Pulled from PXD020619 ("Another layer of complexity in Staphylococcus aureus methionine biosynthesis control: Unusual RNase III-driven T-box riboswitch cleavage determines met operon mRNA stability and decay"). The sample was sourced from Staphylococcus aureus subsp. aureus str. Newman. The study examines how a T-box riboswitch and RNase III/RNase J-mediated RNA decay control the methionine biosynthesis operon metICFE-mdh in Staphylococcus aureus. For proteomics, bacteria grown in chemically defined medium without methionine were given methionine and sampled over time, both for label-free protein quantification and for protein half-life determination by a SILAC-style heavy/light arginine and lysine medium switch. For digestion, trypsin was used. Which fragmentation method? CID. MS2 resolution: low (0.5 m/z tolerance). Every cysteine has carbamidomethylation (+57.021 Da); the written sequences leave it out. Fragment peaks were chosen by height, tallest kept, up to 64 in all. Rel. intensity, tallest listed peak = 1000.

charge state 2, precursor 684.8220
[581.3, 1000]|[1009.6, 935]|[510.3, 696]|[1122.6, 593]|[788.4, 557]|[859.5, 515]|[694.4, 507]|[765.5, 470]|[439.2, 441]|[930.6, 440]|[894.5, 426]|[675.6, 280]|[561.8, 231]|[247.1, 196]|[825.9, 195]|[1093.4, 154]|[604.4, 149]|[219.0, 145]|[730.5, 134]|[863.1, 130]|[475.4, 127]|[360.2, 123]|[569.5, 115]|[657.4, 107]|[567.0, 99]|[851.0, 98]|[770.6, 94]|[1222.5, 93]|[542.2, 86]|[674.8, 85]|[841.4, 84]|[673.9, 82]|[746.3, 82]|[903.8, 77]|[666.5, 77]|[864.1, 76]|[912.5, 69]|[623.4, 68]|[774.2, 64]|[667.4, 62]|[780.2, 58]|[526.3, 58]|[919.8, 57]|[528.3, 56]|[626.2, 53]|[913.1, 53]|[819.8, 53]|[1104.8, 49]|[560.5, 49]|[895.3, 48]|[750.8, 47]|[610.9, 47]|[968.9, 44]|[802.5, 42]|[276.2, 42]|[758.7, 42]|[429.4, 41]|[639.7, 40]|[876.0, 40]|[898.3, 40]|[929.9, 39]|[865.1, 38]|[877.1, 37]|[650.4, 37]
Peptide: DMLDEAIAAYEK
Match confidence: near certain, 99%
Chemical formula: C59H93N13O22S | Intensity explained: 72% | Bond coverage: 10 of 11 | From protein: Putative pyridoxal phosphate-dependent acyltransferase (SAV0550, P60121) | Organism: Staphylococcus aureus | Measured neutral mass: 1367.629 Da
Marked peaks:
276.2: y2
439.2: y3
510.3: y4
581.3: y5
694.4: y6
765.5: y7
894.5: y8
1009.6: y9
1122.6: y10
561.8: y10++
247.1: b2
360.2: b3
475.4: b4
604.4: b5
788.4: b7
859.5: b8
930.6: b9
1222.5: b11
657.4: b6-H2O
841.4: b8-H2O
912.5: b9-H2O
219.0: a2
895.3: y8 isotope